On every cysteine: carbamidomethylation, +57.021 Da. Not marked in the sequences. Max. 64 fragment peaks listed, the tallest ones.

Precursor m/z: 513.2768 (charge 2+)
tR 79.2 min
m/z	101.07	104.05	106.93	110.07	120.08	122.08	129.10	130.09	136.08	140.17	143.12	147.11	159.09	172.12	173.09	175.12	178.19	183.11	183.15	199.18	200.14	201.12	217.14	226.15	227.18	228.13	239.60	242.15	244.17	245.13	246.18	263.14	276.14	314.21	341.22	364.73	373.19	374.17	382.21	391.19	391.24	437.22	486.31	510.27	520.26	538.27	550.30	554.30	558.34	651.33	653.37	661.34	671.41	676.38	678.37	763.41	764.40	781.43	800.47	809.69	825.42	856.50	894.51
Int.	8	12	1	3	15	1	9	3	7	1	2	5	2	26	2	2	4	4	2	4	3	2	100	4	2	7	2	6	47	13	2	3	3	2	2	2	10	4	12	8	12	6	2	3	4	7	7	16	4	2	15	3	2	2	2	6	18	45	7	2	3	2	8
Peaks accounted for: 101.07 -> Imm-Q | 104.05 -> Imm-M | 120.08 -> Imm-F | 129.10 -> y1-H2O | 130.09 -> y1-NH3 | 136.08 -> Imm-Y | 147.11 -> y1 | 200.14 -> int QV-CO | 217.14 -> a2 | 226.15 -> y2-H2O | 228.13 -> int QV | 242.15 -> int IQ | 244.17 -> y2 | 245.13 -> b2 | 263.14 -> int VY | 341.22 -> int IQV | 373.19 -> b3 | 391.24 -> y3 | 538.27 -> int QVYF | 554.30 -> y4 | 653.37 -> y5 | 764.40 -> y6-NH3 | 781.43 -> y6 | 894.51 -> y7
Best candidate: MIQVYFPK
Match confidence: high
Mods: none
Molecular formula: C50H76N10O11S
Calculated mass: 1024.5416 Da
Matched intensity: 71%
Protein match: Small ribosomal subunit protein mS22 (MRPS22, P82650)
Location: 192-199
Neutral mass: 1024.539 Da

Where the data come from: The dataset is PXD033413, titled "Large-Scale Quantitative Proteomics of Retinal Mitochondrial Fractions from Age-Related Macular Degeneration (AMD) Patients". Source species: Homo sapiens. The digest was prepared with trypsin. These spectra were measured on Orbitrap Fusion Lumos.